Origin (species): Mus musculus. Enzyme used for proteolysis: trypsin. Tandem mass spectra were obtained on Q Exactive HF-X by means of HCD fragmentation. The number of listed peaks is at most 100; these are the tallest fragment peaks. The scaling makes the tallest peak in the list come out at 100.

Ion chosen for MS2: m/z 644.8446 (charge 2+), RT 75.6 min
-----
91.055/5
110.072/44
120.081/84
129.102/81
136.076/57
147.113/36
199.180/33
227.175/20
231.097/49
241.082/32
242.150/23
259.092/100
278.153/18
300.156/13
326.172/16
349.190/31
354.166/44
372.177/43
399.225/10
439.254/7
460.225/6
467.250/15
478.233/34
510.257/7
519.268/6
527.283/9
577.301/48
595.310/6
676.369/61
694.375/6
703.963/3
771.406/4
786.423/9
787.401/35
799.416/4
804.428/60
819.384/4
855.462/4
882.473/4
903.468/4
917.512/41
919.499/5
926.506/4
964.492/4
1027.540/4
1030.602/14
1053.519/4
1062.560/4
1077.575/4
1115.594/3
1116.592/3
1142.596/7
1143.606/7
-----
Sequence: EELLQVVEAMK
P(correct): 0.99
Calculated mass: 1287.6744 Da
Share of listed intensity explained: 74%
Bond coverage: 9 of 10
Source protein: Kinesin-like protein KIF20A (Kif20a, P97329)
Protein's organism: Mus musculus
Precursor neutral mass: 1287.675 Da
Stretches of unproven order: none
Interpreted peaks: 129.102 y1-H2O+, 147.113 y1+, 199.180 internal LL-CO, 227.175 internal LL, 231.097 a2+, 241.082 b2-H2O+, 242.150 internal LQ, 259.092 b2+, 278.153 y2+, 300.156 internal VEA, 349.190 y3+, 354.166 b3-H2O+, 372.177 b3+, 399.225 internal VVEA, 460.225 y4-H2O+, 467.250 b4-H2O+, 478.233 y4+, 577.301 y5+, 595.310 b5-H2O+, 676.369 y6+, 694.375 b6-H2O+, 786.423 y7-H2O+, 787.401 y7-NH3+, 804.428 y7+, 917.512 y8+, 1030.602 y9+